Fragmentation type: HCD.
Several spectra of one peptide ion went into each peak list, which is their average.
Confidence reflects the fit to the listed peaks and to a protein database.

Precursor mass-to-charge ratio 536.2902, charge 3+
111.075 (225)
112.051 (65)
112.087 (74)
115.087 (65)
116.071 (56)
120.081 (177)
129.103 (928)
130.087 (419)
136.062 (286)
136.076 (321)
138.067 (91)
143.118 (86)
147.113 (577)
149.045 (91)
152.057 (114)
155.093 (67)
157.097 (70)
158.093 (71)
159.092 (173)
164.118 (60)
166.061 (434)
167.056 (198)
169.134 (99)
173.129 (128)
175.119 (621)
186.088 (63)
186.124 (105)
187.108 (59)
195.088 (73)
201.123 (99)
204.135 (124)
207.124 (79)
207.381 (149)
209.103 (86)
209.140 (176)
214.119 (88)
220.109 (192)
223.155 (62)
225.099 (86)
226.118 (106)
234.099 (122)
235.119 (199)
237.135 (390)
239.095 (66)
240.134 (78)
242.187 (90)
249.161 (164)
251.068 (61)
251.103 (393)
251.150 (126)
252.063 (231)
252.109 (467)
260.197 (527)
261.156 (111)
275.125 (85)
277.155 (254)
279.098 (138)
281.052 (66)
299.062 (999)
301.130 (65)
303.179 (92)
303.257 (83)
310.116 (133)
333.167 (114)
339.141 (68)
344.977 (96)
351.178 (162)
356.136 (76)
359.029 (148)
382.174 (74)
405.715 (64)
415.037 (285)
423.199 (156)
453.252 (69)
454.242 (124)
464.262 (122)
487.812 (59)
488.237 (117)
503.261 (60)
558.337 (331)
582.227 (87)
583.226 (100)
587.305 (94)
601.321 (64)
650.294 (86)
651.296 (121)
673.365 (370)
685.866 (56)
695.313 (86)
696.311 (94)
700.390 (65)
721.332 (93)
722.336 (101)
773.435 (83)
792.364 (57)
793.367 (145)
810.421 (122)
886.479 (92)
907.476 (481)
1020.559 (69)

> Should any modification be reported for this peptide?
None.

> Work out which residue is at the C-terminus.
R, arginine.

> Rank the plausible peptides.
VHHNVLPHDGNVLR, probability 99%

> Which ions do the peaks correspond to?
112.09,imm R-17
158.09,y1-17
175.12,y1
209.14,a2
237.14,b2
405.72,y7(2+)
454.24,y8(2+)
488.24,b4
503.26,y13(3+)
558.34,y5
587.31,b5
673.37,y6
685.87,y12(2+)
700.39,b6
810.42,y7
907.48,y8
1020.56,y9